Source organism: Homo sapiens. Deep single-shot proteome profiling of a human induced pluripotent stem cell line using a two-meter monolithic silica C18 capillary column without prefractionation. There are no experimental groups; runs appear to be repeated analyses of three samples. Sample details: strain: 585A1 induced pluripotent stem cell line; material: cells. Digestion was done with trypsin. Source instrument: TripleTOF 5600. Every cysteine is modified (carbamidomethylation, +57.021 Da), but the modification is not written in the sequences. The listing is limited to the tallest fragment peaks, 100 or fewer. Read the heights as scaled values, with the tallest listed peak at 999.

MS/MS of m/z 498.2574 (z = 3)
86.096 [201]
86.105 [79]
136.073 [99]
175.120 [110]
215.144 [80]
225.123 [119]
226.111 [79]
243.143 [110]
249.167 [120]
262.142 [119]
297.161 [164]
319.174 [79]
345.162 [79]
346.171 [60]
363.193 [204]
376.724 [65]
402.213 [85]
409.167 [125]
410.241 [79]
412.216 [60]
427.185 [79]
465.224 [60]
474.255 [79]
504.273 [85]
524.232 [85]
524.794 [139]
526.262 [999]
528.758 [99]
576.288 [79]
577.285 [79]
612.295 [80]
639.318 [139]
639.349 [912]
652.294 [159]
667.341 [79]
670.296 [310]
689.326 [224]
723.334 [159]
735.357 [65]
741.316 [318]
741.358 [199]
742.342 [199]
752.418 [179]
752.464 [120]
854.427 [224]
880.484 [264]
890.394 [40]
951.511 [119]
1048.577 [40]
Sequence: ELSDPAGAIIYTSR
Probability: 99%
Other contenders: none in contention
Modifications: none; Molecular formula: C65H105N17O23; Calculated monoisotopic mass: 1491.7569 Da; Mass error: -4.4 ppm; Intensity explained: 60%; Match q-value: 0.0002; From protein: Phosphoribosylformylglycinamidine synthase (PFAS, O15067); Protein's organism: Homo sapiens; Precursor neutral mass: 1491.750 Da
Marked peaks:
- immonium L/I, 86.096
- immonium Y, 136.073
- y1, 175.120
- b2-H2O, 225.123
- y3-NH3, 346.171
- y3, 363.193
- y6^2+, 376.724
- internal PAGAI, 410.241
- b4-H2O, 427.185
- b5-H2O, 524.232
- y10^2+, 524.794
- y4, 526.262
- y5, 639.349
- b7-H2O, 652.294
- b7, 670.296
- b8-H2O, 723.334
- y6, 752.418
- b9, 854.427
- y8, 880.484
- y9, 951.511
- y10, 1048.577